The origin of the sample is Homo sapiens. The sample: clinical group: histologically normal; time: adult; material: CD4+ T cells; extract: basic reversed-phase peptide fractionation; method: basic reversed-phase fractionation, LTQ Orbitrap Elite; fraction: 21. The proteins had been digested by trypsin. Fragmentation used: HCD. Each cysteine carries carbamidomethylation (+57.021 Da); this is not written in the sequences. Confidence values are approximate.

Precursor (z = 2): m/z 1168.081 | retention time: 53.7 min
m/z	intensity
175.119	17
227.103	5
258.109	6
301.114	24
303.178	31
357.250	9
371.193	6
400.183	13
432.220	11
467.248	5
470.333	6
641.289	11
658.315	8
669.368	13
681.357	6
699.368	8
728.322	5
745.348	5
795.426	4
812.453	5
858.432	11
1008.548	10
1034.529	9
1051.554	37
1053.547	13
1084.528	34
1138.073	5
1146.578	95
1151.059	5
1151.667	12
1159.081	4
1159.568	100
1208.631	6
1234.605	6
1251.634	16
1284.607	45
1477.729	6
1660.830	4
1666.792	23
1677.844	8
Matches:
* (+43.01)-GEAVLRPGLDAEPELSPEEQR	very strong
Chemical formula: C98H159N29O37
Intensity explained: 72%
Cleavages seen: 12 of 20
Order not shown by the fragments: G1-E2, L5-R6, P7-D10, A11-E12, P13-E14, P17-E18
Assigned peaks: 1159.568 parent-17(2+); 1284.607 y11; 1051.554 b10; 1084.528 y9; 303.178 y2; 301.114 b3; 1666.792 y15; 175.119 y1; 1251.634 b12; 669.368 b6; 400.183 b4; 1053.547 y19(2+); 858.432 y7; 432.220 y3; 641.289 y5-17; 1034.529 b10-17; 1677.844 b16; 658.315 y5; 1477.729 b14; 1234.605 b12-17; 258.109 int EQ; 728.322 y6-17; 745.348 y6; 227.103 int EP; 1159.081 parent-18(2+); 1660.830 b16-17